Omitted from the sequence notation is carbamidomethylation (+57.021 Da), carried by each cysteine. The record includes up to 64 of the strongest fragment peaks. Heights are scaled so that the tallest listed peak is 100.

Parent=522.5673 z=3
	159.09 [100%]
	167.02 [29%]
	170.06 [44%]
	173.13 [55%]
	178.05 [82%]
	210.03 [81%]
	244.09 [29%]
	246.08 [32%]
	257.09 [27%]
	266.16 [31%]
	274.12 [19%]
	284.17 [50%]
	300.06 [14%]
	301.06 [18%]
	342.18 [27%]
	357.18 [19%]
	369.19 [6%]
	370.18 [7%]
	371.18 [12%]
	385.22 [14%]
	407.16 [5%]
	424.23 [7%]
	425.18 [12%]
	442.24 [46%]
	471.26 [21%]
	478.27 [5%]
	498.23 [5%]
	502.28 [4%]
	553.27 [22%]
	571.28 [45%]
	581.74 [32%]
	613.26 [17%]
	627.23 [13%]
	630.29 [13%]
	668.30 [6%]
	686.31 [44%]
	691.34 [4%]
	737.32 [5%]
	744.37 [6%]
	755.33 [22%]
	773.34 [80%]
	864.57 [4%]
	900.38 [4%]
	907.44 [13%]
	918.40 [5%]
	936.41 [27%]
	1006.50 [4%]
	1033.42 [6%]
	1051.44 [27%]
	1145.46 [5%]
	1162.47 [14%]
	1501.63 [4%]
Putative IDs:
1) WSIQDYSDEGTHK | 99%
Calculated mass: 1564.6794 Da
Matched intensity: 57%
From protein: Apolipoprotein B-100 (apoba, A0A1S3SQ44)
Residues: 2863-2875
Taxon: Salmo salar
Observed mass: 1564.680 Da
Residues whose order the peaks leave open: W1-S2, I3-Q4, H12-K13
Annotated peaks:
Imm-W: 159.09
int(QD): 244.09
y2-H2O+: 266.16
b2+: 274.12
y2+: 284.17
int(IQD): 357.18
b3-H2O+: 369.19
y3+: 385.22
y4-H2O+: 424.23
int(EGTH): 425.18
y4+: 442.24
b4-NH3+: 498.23
y5-H2O+: 553.27
y5+: 571.28
y10-NH3++: 581.74
b5-NH3+: 613.26
b5+: 630.29
y6-H2O+: 668.30
y6+: 686.31
y7-H2O+: 755.33
y7+: 773.34
y8-H2O+: 918.40
y8+: 936.41
y9-H2O+: 1033.42
y9+: 1051.44
y10-NH3+: 1162.47

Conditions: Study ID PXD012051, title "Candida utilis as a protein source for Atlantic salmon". Organism: Salmo salar. The digestion used trypsin. Data were collected on Q Exactive.